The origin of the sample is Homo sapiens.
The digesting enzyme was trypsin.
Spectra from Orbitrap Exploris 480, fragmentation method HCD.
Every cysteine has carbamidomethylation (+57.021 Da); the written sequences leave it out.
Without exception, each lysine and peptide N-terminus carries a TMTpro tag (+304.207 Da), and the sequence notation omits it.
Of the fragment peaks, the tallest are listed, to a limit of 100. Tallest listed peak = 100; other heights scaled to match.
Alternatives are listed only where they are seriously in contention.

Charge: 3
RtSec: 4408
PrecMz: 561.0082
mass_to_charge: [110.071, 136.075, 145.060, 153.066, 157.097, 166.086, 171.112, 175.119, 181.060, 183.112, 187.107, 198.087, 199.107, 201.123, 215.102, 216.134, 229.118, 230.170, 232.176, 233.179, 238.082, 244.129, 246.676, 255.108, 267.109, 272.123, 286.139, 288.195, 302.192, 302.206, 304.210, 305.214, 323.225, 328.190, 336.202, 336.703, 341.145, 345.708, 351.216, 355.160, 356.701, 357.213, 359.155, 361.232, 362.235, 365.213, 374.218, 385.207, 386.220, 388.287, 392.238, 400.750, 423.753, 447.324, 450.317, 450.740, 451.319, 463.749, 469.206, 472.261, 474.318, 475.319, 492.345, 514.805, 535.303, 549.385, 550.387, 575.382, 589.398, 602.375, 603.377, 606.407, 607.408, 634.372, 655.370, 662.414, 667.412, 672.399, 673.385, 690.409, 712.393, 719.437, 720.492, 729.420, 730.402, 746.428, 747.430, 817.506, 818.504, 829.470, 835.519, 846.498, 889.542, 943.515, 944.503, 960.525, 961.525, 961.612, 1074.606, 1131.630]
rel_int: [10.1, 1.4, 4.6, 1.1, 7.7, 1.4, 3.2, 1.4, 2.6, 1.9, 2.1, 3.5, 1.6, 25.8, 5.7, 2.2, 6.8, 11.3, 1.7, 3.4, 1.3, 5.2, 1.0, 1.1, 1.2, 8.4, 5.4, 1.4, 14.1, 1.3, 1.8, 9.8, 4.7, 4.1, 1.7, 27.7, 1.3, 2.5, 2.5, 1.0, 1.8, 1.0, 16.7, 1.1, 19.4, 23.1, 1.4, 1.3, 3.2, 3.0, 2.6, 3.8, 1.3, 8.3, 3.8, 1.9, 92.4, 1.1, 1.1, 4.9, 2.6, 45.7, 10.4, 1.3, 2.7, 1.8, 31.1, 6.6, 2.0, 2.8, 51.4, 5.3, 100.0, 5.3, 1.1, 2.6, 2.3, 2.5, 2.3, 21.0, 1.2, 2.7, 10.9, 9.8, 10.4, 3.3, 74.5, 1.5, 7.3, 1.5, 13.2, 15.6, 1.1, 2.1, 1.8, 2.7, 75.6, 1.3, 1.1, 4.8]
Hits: {"GLQSGVDIGVK": "99%"}
Mods: only the fixed ones
Molecular formula: C62[13C]14H131N15[15N]4O22
Mass error: -2.3 ppm
Bonds covered: 10 of 10
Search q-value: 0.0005
Protein: Calponin-2 (CNN2, Q99439)
Location: 135-145
Taxon: Homo sapiens
Observed mass: 1680.003 Da
Labelled peaks: y1+ 451.319, y2+ 550.387, y3+ 607.408, y3++ 304.210, y4+ 720.492, y5+ 835.519, b1+ 362.235, b2+ 475.319, b3+ 603.377, b4+ 690.409, b5+ 747.430, b6+ 846.498, b7+ 961.525, b8+ 1074.606, b9+ 1131.630, y3-H2O+ 589.398, y5-H2O+ 817.506, b4-H2O+ 672.399, b4-NH3+ 673.385, b5-H2O+ 729.420, b5-NH3+ 730.402, b6-NH3+ 829.470, b7-H2O+ 943.515, b7-NH3+ 944.503, a2+ 447.324, a3+ 575.382, a4+ 662.414, a5+ 719.437, a6+ 818.504, internal SG 145.060, internal GV 157.097, internal IG 171.112, internal VD-CO 187.107, internal DI-CO 201.123, internal VD 215.102, internal DI 229.118, internal SGV 244.129, internal GVD 272.123, internal DIG 286.139, internal SGVD 359.155, internal GVDI 385.207, tag ion 305.214